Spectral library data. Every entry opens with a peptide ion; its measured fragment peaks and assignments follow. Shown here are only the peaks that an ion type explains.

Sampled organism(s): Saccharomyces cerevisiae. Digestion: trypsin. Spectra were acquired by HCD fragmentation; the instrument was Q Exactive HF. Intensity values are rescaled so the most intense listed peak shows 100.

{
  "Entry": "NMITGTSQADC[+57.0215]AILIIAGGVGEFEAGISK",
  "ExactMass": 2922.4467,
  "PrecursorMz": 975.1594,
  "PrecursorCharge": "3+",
  "ms2": {"218.096": [26, "a2"], "227.175": [20, "int(IL)"], "234.145": [50, "y2"], "242.150": [11, "int(IAG)"], "246.090": [51, "b2"], "334.139": [10, "int(GEF)"], "359.174": [62, "b3"], "404.249": [28, "y4"], "460.219": [9, "b4"], "475.287": [41, "y5"], "604.330": [10, "y6"], "618.290": [13, "b6"], "751.396": [22, "y7"], "833.381": [8, "b8"], "937.458": [70, "y9"], "1036.517": [17, "y10"], "1093.553": [41, "y11"], "1150.576": [100, "y12"], "1221.608": [56, "y13"], "1250.517": [56, "b12"], "1334.689": [19, "y14"], "1363.578": [30, "b13"], "1476.673": [13, "b14"]}
}
Est. probability: 99%